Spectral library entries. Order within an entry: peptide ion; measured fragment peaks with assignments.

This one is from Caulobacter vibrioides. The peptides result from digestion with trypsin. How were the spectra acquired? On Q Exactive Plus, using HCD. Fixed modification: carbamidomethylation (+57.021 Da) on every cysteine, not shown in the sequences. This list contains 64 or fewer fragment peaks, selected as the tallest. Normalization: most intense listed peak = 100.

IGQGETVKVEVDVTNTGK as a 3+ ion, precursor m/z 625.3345
129.102 65 y1-H2O
130.086 10 y1-NH3
143.118 12 a2
147.113 19 y1
157.134 100
159.113 59
171.113 29 b2
175.087 8
185.129 19
186.087 16 internal GQ
187.108 44 y2-NH3
188.140 11
201.123 12 internal TV
204.135 24 y2
228.170 9 internal VK
229.119 9 internal VE
234.144 21
235.120 9
251.103 16
258.144 23
279.097 16
288.119 13 internal GET
299.172 12 b3
305.182 27 y3
369.176 17
387.188 11 internal GETV
406.194 11
419.225 23 y4
520.273 38 y5
543.269 9
543.768 13
548.259 10
561.634 11
562.628 11
565.971 16
592.294 10
595.325 24 y11++
602.316 15 y6-NH3
619.336 32 y6
695.387 9 y13++
734.370 38 y7
788.413 33 y15++
799.429 11
833.435 24 y8
835.427 12
843.441 9 y16-H2O++
843.930 15 y16-NH3++
844.904 18
857.426 12
863.439 9
871.954 9 y17-H2O++
872.449 15 y17-NH3++
880.954 68 y17++
921.413 17
928.460 11
948.466 13
949.466 15
962.481 40 y9
992.463 11
999.504 9
1061.546 36 y10
1063.487 15
1183.588 16
1189.643 24 y11
How sure: 99%

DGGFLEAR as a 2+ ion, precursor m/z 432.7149
70.066 30
71.086 5
72.082 44
73.047 5
74.061 8
82.022 4
84.045 7 immonium E-H2O
84.081 19
86.097 100 immonium L/I
87.045 16
88.040 9 a1
89.060 17
91.058 22
98.985 68
101.071 5
102.055 7 immonium E
103.039 5
110.071 8
120.081 77 immonium F
127.050 6
129.102 20
130.086 6
133.086 19
136.076 38
145.061 16 a2
147.113 7
169.053 5
173.055 27 b2
173.128 5
175.119 26 y1
177.102 6
187.143 16
197.129 7
201.123 8
207.112 7
208.953 8
210.949 9
212.102 4
215.138 5
230.076 23 b3
246.156 28 y2
360.031 5
361.026 23
362.025 37
363.022 7
375.196 28 y3
398.757 5
469.728 6
488.282 40 y4
511.245 6
570.812 5
635.349 17 y5
692.370 8 y6
How sure: 99%